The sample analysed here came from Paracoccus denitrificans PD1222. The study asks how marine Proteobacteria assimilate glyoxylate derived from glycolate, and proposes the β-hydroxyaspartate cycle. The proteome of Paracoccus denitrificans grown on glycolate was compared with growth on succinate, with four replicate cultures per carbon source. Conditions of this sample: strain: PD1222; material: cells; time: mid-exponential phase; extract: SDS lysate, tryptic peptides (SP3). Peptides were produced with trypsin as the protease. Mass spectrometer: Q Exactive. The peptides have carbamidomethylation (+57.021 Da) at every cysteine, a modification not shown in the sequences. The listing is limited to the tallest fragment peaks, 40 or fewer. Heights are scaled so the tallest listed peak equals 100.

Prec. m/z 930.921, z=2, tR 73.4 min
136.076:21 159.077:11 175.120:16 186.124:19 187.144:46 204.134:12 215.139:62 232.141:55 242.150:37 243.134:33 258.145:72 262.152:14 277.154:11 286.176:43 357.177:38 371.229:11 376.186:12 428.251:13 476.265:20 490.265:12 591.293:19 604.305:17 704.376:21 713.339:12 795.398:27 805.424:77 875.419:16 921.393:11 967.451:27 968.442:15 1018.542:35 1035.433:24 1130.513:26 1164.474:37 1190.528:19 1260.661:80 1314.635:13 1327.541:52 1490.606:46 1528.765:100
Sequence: TGVIYYENDSDVNESR
Estimated probability: 0.99
Other possibilities: none in contention
PTMs: none | Backbone bonds with an ion: 10 of 15 | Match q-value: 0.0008 | Source protein: Outer membrane porin (Pden_2763, A1B5Q3) | Residues: 76-91 | Taxon: Paracoccus denitrificans | Precursor neutral mass: 1859.827 Da
Ion assignments:
136.076 21 imm(Y)
159.077 11 b2
175.120 16 y1
186.124 19 unassigned
187.144 46 unassigned
204.134 12 unassigned
215.139 62 unassigned
232.141 55 unassigned
242.150 37 unassigned
243.134 33 unassigned
258.145 72 b3
262.152 14 y2
277.154 11 unassigned
286.176 43 unassigned
357.177 38 unassigned
371.229 11 b4
376.186 12 unassigned
428.251 13 unassigned
476.265 20 unassigned
490.265 12 unassigned
591.293 19 unassigned
604.305 17 y5
704.376 21 unassigned
713.339 12 unassigned
795.398 27 unassigned
805.424 77 unassigned
875.419 16 unassigned
921.393 11 y8
967.451 27 unassigned
968.442 15 unassigned
1018.542 35 unassigned
1035.433 24 y9
1130.513 26 unassigned
1164.474 37 y10
1190.528 19 unassigned
1260.661 80 unassigned
1314.635 13 unassigned
1327.541 52 y11
1490.606 46 y12
1528.765 100 unassigned